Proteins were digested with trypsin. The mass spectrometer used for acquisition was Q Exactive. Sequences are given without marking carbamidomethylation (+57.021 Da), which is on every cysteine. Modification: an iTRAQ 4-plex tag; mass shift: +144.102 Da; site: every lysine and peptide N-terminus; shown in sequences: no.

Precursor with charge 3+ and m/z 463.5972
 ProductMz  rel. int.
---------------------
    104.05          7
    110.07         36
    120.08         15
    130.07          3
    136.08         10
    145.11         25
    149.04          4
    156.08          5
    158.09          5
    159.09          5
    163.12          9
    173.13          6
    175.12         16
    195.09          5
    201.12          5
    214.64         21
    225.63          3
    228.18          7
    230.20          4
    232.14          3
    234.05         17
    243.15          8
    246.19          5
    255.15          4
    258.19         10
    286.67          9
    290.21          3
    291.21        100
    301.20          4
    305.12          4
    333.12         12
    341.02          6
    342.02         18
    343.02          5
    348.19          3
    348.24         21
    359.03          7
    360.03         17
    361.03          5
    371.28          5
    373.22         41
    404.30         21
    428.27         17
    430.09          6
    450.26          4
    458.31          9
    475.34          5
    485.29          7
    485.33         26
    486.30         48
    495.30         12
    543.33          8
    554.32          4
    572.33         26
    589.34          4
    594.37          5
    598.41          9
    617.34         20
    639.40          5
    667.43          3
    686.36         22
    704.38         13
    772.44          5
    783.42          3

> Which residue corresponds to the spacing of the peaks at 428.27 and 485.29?
A gap of 57.02 fits glycine (G), residue mass 57.02.

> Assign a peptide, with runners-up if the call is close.
IDLMSISGHK - 99%

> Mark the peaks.
104.05 = immonium M, 110.07 = immonium H, 145.11 = tag ion, 173.13 = internal-SI-CO, 195.09 = internal-GH, 201.12 = internal-SI, 214.64 = y2 2+, 230.20 = a1, 243.15 = y3 2+, 258.19 = b1, 286.67 = y4 2+, 291.21 = y1, 373.22 = b2, 428.27 = y2, 458.31 = a3, 485.29 = y3, 486.30 = b3, 554.32 = y4-H2O, 572.33 = y4, 617.34 = b4, 686.36 = b5-H2O, 704.38 = b5, 772.44 = y6